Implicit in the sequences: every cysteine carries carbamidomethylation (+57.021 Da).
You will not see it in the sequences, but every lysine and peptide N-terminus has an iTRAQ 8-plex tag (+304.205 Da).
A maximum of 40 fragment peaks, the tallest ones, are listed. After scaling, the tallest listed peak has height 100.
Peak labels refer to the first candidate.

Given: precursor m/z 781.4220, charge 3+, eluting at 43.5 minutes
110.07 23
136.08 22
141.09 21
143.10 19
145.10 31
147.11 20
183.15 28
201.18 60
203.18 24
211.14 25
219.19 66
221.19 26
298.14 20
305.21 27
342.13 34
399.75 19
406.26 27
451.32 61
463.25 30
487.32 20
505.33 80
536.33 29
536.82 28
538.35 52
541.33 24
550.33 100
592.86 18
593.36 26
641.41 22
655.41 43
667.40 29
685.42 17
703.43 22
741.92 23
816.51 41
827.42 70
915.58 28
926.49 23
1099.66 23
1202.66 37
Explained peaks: 451.32 (y1) | 538.35 (y2) | 667.40 (y3) | 827.42 (y4) | 926.49 (y5) | 406.26 (b1) | 505.33 (b2) | 703.43 (b4) | 816.51 (b5) | 915.58 (b6) | 1202.66 (b9) | 487.32 (b2-H2O) | 685.42 (b4-H2O)
Leading candidate: TVPTLVDGDLTVCESK - 99%
Modifications: only the fixed ones | Formula: C87[13C]14H172N24[15N]2O34S | Bond coverage: 11 of 15 | Species: Penaeus vannamei | Stretches of unproven order: P3-T4, D7-D9, L10-T11

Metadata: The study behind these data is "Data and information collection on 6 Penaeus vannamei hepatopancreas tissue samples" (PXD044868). The material is from Penaeus vannamei. Conditions of this sample: material: hepatopancreas; treatment: white spot syndrome virus infection; time: 12 h post infection. The protein sample was treated with trypsin for digestion. Acquisition was done on Q Exactive HF.